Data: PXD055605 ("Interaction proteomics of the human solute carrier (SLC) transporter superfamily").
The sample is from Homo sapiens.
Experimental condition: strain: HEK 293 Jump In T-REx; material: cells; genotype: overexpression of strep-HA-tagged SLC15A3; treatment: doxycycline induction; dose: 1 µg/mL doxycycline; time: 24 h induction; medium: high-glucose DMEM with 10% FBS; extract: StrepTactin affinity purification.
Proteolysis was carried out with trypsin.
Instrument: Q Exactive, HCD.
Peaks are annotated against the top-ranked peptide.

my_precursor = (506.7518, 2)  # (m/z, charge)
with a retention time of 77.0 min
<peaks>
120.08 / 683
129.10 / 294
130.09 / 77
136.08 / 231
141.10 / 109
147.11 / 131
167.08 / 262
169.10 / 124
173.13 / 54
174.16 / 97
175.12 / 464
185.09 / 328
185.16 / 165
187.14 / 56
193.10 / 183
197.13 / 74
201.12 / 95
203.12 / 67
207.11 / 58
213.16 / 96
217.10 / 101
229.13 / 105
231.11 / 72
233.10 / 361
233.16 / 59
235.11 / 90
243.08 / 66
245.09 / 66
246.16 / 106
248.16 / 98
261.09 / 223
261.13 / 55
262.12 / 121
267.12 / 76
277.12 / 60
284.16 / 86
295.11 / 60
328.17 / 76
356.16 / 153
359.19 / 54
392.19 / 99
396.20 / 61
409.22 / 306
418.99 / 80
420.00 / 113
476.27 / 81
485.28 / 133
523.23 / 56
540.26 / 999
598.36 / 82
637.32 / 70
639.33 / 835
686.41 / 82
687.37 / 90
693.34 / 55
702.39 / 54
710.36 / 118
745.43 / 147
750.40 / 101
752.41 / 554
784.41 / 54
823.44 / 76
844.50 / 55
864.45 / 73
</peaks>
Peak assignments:
175.12: y1
246.16: y2
409.22: y3
540.26: y4
639.33: y5
752.41: y6
261.09: b2
229.13: y2-NH3
392.19: y3-NH3
523.23: y4-NH3
262.12: y4-NH3 2+
243.08: b2-H2O
356.16: b3-H2O
233.10: a2
185.16: int(LV-CO)
203.12: int(VM-CO)
207.11: int(YA-CO)
213.16: int(LV)
231.11: int(VM)
235.11: int(YA)
267.12: int(MY-CO)
295.11: int(MY)
136.08: imm(Y)
Suggested sequence: EMLVMYAR (very strong, 99%)
Formula: C44H73N11O12S2 | Calculated monoisotopic mass: 1011.4882 Da | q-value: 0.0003 | Measured neutral mass: 1011.489 Da | Order taken from the database: E1-M2